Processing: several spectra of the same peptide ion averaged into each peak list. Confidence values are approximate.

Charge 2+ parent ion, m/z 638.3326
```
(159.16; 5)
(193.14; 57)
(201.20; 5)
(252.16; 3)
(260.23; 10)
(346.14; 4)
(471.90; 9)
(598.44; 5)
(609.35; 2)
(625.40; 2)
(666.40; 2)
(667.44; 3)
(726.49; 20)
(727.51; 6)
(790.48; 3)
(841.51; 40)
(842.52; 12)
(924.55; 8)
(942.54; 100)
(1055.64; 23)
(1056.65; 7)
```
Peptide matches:
- GYITDEISHLK (0.99)
Modifications: none | Calculated monoisotopic mass: 1274.6507 Da | Explained intensity: 89% | Residues whose order the peaks leave open: G1-Y2, E6-H9, L10-K11
Peak labels: y_2+ at 260.23 | y_6+ at 726.49 | y_7+ at 841.51 | y_8+ at 942.54 | y_8++ at 471.90 | y_9+ at 1055.64 | y_8-H2O+ at 924.55 | a_2+ at 193.14 | y_6+ iso1 at 727.51 | y_7+ iso1 at 842.52 | y_9+ iso1 at 1056.65

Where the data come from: In terms of species, the sample is from Zea mays. The fragmentation method was HCD. Expect fragment mass errors of up to 0.5 m/z.